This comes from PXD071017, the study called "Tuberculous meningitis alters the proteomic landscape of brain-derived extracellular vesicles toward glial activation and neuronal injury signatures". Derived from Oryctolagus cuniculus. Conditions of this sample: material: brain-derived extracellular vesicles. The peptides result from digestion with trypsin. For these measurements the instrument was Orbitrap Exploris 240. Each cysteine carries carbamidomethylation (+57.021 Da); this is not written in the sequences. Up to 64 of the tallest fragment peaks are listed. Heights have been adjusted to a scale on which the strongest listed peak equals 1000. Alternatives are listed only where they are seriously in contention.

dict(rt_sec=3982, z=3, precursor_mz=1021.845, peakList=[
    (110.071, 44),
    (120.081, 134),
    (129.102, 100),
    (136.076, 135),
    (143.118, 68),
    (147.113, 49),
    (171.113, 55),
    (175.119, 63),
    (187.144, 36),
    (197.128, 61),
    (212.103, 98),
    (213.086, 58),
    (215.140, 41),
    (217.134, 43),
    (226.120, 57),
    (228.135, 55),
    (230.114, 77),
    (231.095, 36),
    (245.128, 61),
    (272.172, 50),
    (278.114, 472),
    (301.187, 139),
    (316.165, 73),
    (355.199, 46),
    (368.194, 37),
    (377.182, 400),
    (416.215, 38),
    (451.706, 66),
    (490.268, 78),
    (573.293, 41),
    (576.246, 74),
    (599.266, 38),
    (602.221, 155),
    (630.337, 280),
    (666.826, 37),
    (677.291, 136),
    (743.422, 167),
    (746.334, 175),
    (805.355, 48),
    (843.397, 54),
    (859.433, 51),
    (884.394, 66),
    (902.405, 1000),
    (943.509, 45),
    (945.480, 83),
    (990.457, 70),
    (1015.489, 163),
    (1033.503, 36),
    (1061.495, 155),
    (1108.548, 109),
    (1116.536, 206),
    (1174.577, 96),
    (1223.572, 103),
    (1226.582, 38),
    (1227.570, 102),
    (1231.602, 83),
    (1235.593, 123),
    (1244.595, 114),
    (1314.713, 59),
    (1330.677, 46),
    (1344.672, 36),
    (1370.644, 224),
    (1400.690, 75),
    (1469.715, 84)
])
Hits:
1. YNVLPEKEDFPFALGVQTLPQTCDGPK - very high
Modified residues: only the fixed ones; Chemical formula: C139H211N33O43S; Backbone bonds with an ion: 17 of 26; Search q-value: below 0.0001; Protein: Alpha-2-macroglobulin (A2M, G1SQ70); Residues: 1323-1349; Taxon: Oryctolagus cuniculus; Observed mass: 3062.513 Da; Residues the ladder does not order: Y1-N2, P5-E6, K7-F10, F12-L14, G15-V16, G25-P26
Fragment annotation: imm F at 120.08 | y1-H2O+ at 129.10 | imm Y at 136.08 | internal LG-CO at 143.12 | y1+ at 147.11 | internal LG at 171.11 | internal QT-H2O at 212.10 | internal FP-CO at 217.13 | internal PQ at 226.12 | internal VQ at 228.14 | internal QT at 230.11 | internal FP at 245.13 | b2+ at 278.11 | y3+ at 301.19 | internal PFA at 316.17 | internal PEK at 355.20 | b3+ at 377.18 | y4+ at 416.22 | y8++ at 451.71 | b4+ at 490.27 | y5+ at 576.25 | internal PEKED at 599.27 | internal PQTCD at 602.22 | b11++ at 666.83 | y6+ at 677.29 | internal PEKEDF at 746.33 | y7+ at 805.36 | y8-H2O+ at 884.39 | y8+ at 902.41 | y9+ at 1015.49 | y10+ at 1116.54 | y21++ at 1174.58 | y11-H2O+ at 1226.58 | y11-NH3+ at 1227.57 | b10+ at 1235.59 | y11+ at 1244.60 | y13+ at 1400.69
Likely also present: LTETQVFDYSDIPNFPR, 2+, precursor 1021.49. Ions: y1+ at 175.12 | b2+ at 215.14 | y2+ at 272.17 | b5+ at 573.29 | y5+ at 630.34 | y6+ at 743.42 | y8+ at 945.48 | y9+ at 1108.55 | y10+ at 1223.57 | y11+ at 1370.64 | y12+ at 1469.72